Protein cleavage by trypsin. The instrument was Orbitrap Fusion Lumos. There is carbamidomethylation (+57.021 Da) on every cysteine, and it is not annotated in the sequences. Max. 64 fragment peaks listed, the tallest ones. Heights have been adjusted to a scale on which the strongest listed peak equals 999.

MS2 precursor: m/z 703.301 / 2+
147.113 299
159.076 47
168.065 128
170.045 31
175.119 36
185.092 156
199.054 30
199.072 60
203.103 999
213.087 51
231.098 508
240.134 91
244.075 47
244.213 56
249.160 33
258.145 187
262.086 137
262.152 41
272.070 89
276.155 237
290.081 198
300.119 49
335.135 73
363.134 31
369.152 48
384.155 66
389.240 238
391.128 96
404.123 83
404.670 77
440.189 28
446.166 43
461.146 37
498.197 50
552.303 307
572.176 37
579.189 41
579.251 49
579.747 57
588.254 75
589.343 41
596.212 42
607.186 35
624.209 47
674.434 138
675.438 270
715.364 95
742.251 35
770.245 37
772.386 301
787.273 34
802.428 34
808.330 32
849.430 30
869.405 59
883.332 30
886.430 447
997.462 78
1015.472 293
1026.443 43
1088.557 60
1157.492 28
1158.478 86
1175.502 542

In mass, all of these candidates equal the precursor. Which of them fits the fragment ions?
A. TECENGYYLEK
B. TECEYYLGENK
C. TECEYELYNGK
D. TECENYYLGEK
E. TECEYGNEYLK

A, which is TECENGYYLEK.

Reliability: almost certain
Peak annotations:
- 147.113: y1
- 203.103: a2
- 213.087: b2-H2O
- 231.098: b2
- 258.145: y2-H2O
- 262.086: int EC-CO
- 272.070: int EC-H2O
- 276.155: y2
- 290.081: int EC
- 335.135: int NGY
- 363.134: a3
- 384.155: int GYY
- 389.240: y3
- 391.128: b3
- 404.123: int CEN
- 461.146: int CENG
- 498.197: int NGYY
- 552.303: y4
- 579.251: y9-H2O++
- 579.747: y9-NH3++
- 588.254: y9++
- 715.364: y5
- 772.386: y6
- 869.405: y7-NH3
- 886.430: y7
- 997.462: y8-H2O
- 1015.472: y8
- 1157.492: y9-H2O
- 1158.478: y9-NH3
- 1175.502: y9